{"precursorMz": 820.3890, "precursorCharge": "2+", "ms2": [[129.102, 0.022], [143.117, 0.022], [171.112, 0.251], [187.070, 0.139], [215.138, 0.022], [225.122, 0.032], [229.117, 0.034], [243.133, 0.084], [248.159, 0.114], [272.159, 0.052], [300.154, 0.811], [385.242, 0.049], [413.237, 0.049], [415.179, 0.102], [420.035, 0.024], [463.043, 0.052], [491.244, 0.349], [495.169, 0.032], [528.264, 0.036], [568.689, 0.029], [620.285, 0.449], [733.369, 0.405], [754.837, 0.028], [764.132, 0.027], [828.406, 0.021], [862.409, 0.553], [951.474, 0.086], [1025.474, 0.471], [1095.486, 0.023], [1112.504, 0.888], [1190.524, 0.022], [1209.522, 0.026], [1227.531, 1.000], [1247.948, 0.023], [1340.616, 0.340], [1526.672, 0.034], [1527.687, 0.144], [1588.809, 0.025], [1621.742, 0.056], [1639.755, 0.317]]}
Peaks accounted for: y1-H2O = 129.102; a2 = 143.117; b2 = 171.112; GE internal = 187.070; EL-CO internal = 215.138; EL-H2O internal = 225.122; LD internal = 229.117; EL internal = 243.133; y2 = 248.159; a3 = 272.159; b3 = 300.154; a4 = 385.242; b4 = 413.237; GELD internal = 415.179; y5 = 491.244; DSYE internal = 495.169; b5 = 528.264; y6 = 620.285; y7 = 733.369; y14-H2O^2 = 754.837; y8 = 862.409; y9 = 1025.474; y10-NH3 = 1095.486; y10 = 1112.504; y11-H2O = 1209.522; y11 = 1227.531; y12 = 1340.616; y14 = 1526.672; prec = 1639.755
Match: LGELDSYEIEGGETK, probability 0.99
Modifications: none; Molecular formula: C70H110N16O29; Theoretical neutral mass: 1638.7625 Da; Error: +0.6 ppm; Backbone bonds with an ion: 11 of 14; Residues whose order the peaks leave open: G11-E13, T14-K15

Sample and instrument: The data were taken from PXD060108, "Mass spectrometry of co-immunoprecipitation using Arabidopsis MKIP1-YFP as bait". Derived from Arabidopsis thaliana. Co-immunoprecipitation with anti-YFP beads coupled to shotgun proteomics was used to identify proteins bound to the plastid protein MKIP1 in Arabidopsis lines expressing MKIP1-YFP, with untransformed wild-type (Col-0) plants as controls. Three independent experiments with multiple replicate plants were analysed separately. Enzymatic digestion was performed using trypsin. Data acquired on Q Exactive. Charge deconvolution was applied to those fragments whose charge was readable.